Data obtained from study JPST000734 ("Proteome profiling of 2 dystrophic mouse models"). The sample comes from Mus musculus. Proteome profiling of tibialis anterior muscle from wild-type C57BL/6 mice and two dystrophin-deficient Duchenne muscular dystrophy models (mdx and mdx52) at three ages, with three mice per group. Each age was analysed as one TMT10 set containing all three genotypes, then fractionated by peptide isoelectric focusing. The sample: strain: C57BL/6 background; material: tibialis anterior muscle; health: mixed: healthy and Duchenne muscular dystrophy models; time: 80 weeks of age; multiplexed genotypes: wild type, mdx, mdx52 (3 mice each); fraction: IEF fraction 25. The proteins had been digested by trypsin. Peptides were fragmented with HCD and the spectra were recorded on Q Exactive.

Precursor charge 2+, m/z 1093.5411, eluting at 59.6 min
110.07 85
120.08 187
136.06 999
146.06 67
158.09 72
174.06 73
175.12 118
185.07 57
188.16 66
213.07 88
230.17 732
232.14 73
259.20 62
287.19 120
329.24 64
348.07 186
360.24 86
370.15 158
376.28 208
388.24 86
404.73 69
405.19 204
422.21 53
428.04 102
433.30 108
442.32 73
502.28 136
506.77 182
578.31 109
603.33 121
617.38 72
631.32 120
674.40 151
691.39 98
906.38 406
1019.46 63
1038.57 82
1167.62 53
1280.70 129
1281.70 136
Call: (+229.16)-GTNEC(+57.02)DIETFVLGVW(+3.99)GR, probability 90%
PTMs: a TMT 6/10/11-plex tag on the N-terminus, carbamidomethylation on C5 and oxidation to kynurenine on W15; Chemical formula: C92[13C]4H149N24[15N]O31S; Calculated monoisotopic mass: 2185.0677 Da; Mass error: -0.0 ppm; Intensity explained: 54%; Bonds covered: 12 of 16; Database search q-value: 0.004; Protein match: Tubulointerstitial nephritis antigen-like (Tinagl1, Q99JR5); Order not shown by the fragments: C5-D6, T9-V11, G13-V14
Fragment ions: y1+ 175.12; y2+ 232.14; y3+ 422.21; y5+ 578.31; y6+ 691.39; y9+ 1038.57; y10+ 1167.62; y11+ 1280.70; b1+ 287.19; b2+ 388.24; b3+ 502.28; b4+ 631.32; b6+ 906.38; b7+ 1019.46; y1-NH3+ 158.09; y3-NH3+ 405.19; a1+ 259.20; a2+ 360.24; a4+ 603.33; immonium F 120.08; cleaved tag 230.17; y11+ 13C 1281.70